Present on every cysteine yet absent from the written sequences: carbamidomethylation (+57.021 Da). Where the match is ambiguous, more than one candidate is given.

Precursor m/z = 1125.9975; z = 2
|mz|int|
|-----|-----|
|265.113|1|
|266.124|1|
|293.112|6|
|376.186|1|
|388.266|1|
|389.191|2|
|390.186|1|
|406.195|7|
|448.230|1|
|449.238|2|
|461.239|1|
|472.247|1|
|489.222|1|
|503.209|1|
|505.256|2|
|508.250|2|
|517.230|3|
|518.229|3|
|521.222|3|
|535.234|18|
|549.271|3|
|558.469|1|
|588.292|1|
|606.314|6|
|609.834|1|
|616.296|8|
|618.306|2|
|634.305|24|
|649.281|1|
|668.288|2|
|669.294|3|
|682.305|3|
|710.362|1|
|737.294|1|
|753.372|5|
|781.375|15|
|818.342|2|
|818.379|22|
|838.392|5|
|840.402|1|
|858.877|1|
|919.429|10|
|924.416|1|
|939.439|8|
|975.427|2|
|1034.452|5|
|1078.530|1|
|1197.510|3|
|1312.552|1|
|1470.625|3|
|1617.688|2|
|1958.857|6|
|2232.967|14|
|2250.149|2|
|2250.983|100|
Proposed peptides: {"EYIEVFGTDYDTPDGTCIR": 0.99}
Mods: only the fixed ones; Bonds covered: 13 of 18; Measured neutral mass: 2249.980 Da
What each peak is: {"precursor": 2250.983, "b5": 634.305, "y7": 818.379, "b4": 535.234, "b6": 781.375, "y8": 919.429, "b5-H2O": 616.296, "b8": 939.439, "b3": 406.195, "b2": 293.112, "y17": 1958.857, "a5": 606.314, "y9": 1034.452, "b7": 838.392, "y4": 549.271, "y10": 1197.510, "b4-H2O": 517.230, "y13": 1470.625, "y14": 1617.688, "y11": 1312.552, "y3": 448.230, "y5-H2O": 588.292, "y15(2+)": 858.877, "a2": 265.113, "internal EVF": 376.186}

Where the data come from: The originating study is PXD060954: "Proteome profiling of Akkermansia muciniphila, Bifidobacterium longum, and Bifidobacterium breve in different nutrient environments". The sample derives from Akkermansia muciniphila ATCC BAA-835. Experimental condition: strain: ATCC BAA-835; treatment: monoculture; medium: BHI base medium; material: cell pellet; time: 24 h. Digested with trypsin. Instrument used: timsTOF Pro.